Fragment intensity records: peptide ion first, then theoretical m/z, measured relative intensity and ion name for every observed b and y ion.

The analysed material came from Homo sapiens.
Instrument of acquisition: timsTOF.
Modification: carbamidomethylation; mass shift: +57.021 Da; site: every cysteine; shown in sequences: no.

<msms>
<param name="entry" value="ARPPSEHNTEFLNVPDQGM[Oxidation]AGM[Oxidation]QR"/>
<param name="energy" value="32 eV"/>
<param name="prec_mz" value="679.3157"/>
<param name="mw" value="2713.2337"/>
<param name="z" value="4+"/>
<m_z>289.639 445.217 450.213 495.741 507.234 509.283 560.263 561.737 578.271 633.797 690.339 725.307 747.360 775.385 782.328 796.894 889.427 910.387 1025.414 1119.518 1122.467</m_z>
<h>60 97 48 78 59 64 99 100 33 62 48 49 67 59 61 93 31 29 48 30 55</h>
<annotation>"y(5)^2" "b(8)^2" "y(3)" "b(9)^2" "y(4)" "b(5)" "b(10)^2" "y(10)^2" "y(5)" "b(11)^2" "b(12)^2" "y(6)" "b(13)^2" "b(7)" "y(7)" "b(14)^2" "b(8)" "y(8)" "y(9)" "b(10)" "y(10)"</annotation>
</msms>

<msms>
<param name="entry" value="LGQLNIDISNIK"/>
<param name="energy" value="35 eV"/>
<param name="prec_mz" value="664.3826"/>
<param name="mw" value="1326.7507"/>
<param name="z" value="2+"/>
<m_z>260.197 299.171 374.240 412.255 461.272 526.298 574.356 639.382 689.383 754.409 802.467 867.493 916.510 954.525 1029.594 1157.652 1214.674</m_z>
<h>8 31 10 16 30 17 33 5 100 8 21 11 38 3 18 7 5</h>
<annotation>"y(2)" "b(3)" "y(3)" "b(4)" "y(4)" "b(5)" "y(5)" "b(6)" "y(6)" "b(7)" "y(7)" "b(8)" "y(8)" "b(9)" "y(9)" "y(10)" "y(11)"</annotation>
</msms>

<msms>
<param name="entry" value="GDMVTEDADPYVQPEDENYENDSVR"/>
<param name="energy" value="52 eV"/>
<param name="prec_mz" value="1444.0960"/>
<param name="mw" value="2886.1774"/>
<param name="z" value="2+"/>
<m_z>476.246 504.212 934.346 1240.508 1466.603 1594.662</m_z>
<h>59 100 57 34 54 54</h>
<annotation>"y(4)" "b(5)" "b(9)" "y(10)" "y(12)" "y(13)"</annotation>
</msms>

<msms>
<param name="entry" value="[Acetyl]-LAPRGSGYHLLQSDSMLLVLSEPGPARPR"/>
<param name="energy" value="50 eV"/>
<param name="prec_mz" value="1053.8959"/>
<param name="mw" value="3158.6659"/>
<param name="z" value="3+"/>
<m_z>272.172 483.759 499.310 596.363 604.333 879.480 966.512 1207.658</m_z>
<h>52 100 90 73 77 32 58 59</h>
<annotation>"y(2)" "y(9)^2" "y(4)" "y(5)" "b(11)^2" "y(8)" "y(9)" "b(11)"</annotation>
</msms>

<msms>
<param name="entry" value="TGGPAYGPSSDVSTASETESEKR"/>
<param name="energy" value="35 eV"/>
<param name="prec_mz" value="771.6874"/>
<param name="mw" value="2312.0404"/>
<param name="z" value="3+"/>
<m_z>384.188 483.230 518.749 519.289 547.251 569.273 604.273 662.323 701.325 749.379 763.352 788.357 806.868 855.395 878.421 883.906 965.437 965.453 990.416 1000.956 1036.491 1049.482 1089.485 1137.538 1224.570 1323.639 1438.666</m_z>
<h>39 22 43 8 24 38 36 59 38 28 34 22 28 78 10 100 45 39 16 31 18 34 33 30 25 15 17</h>
<annotation>"b(5)" "y(8)^2" "y(9)^2" "y(4)" "b(6)" "y(10)^2" "b(7)" "y(12)^2" "b(8)" "y(6)" "y(14)^2" "b(9)" "y(15)^2" "y(16)^2" "y(7)" "y(17)^2" "y(18)^2" "y(8)" "b(11)" "y(19)^2" "y(9)" "y(20)^2" "b(12)" "y(10)" "y(11)" "y(12)" "y(13)"</annotation>
</msms>

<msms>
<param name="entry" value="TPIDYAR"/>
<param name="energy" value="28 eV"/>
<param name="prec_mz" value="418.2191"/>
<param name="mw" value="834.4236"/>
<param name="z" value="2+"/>
<m_z>409.219 427.219 524.246 637.330 661.319 734.383</m_z>
<h>27 7 100 89 6 23</h>
<annotation>"y(3)" "b(4)" "y(4)" "y(5)" "b(6)" "y(6)"</annotation>
</msms>

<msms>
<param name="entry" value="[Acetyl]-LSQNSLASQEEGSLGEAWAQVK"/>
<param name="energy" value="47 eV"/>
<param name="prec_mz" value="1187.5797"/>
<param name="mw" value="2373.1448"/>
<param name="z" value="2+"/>
<m_z>445.277 572.267 631.356 756.389 1001.541 1145.595</m_z>
<h>100 62 32 30 38 24</h>
<annotation>"y(4)" "b(5)" "y(5)" "b(7)" "y(9)" "y(11)"</annotation>
</msms>

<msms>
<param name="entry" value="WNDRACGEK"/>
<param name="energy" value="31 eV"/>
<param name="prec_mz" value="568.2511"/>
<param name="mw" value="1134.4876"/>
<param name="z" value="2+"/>
<m_z>301.130 416.156 564.245 720.346 835.373 949.416 989.389</m_z>
<h>10 9 7 16 100 26 10</h>
<annotation>"b(2)" "b(3)" "y(5)" "y(6)" "y(7)" "y(8)" "b(8)"</annotation>
</msms>

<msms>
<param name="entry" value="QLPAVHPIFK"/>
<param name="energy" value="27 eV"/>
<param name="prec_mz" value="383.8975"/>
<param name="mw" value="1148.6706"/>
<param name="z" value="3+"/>
<m_z>294.181 407.265 504.318 641.377 646.367 811.482 908.535</m_z>
<h>52 25 100 64 41 59 38</h>
<annotation>"y(2)" "y(3)" "y(4)" "y(5)" "b(6)" "y(7)" "y(8)"</annotation>
</msms>

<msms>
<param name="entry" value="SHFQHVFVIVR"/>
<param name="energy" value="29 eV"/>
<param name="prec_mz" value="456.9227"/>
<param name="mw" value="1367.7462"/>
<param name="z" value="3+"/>
<m_z>225.098 319.146 368.680 372.167 435.271 442.214 486.340 500.225 633.408 637.284 732.477 869.536 1144.663</m_z>
<h>75 78 80 66 99 54 100 48 95 43 54 52 38</h>
<annotation>"b(2)" "b(5)^2" "b(6)^2" "b(3)" "y(7)^2" "b(7)^2" "y(4)" "b(4)" "y(5)" "b(5)" "y(6)" "y(7)" "y(9)"</annotation>
</msms>

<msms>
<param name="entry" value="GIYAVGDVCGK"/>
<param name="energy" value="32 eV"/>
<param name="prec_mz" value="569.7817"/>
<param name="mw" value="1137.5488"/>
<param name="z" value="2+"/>
<m_z>204.134 334.176 364.165 405.213 463.233 504.282 561.303 578.260 635.282 734.350 805.387 935.429 968.451</m_z>
<h>3 25 25 32 17 5 2 4 100 54 26 3 8</h>
<annotation>"y(2)" "b(3)" "y(3)" "b(4)" "y(4)" "b(5)" "b(6)" "y(5)" "y(6)" "y(7)" "y(8)" "b(9)" "y(9)"</annotation>
</msms>

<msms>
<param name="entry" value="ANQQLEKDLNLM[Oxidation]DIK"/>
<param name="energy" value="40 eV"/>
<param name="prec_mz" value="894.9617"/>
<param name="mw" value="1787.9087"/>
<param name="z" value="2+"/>
<m_z>260.197 375.224 522.259 635.343 749.386 862.470 927.453 977.497 1267.664 1642.811</m_z>
<h>32 45 27 22 100 51 11 19 10 18</h>
<annotation>"y(2)" "y(3)" "y(4)" "y(5)" "y(6)" "y(7)" "b(8)" "y(8)" "b(11)" "b(14)"</annotation>
</msms>

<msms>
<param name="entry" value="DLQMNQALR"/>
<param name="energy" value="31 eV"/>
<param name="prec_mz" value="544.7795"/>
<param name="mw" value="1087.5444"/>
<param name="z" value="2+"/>
<m_z>229.118 288.203 357.177 359.240 487.299 488.217 601.342 732.382 801.356 860.441</m_z>
<h>11 16 27 18 16 35 33 100 11 38</h>
<annotation>"b(2)" "y(2)" "b(3)" "y(3)" "y(4)" "b(4)" "y(5)" "y(6)" "b(7)" "y(7)"</annotation>
</msms>

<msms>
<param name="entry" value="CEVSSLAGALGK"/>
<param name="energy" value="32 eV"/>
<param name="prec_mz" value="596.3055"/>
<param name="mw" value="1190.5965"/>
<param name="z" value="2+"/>
<m_z>290.081 317.218 388.255 389.149 445.277 476.181 516.314 563.213 629.398 716.430 803.462 875.393 902.531 1031.573</m_z>
<h>92 74 100 76 67 50 35 66 69 73 86 42 31 40</h>
<annotation>"b(2)" "y(3)" "y(4)" "b(3)" "y(5)" "b(4)" "y(6)" "b(5)" "y(7)" "y(8)" "y(9)" "b(9)" "y(10)" "y(11)"</annotation>
</msms>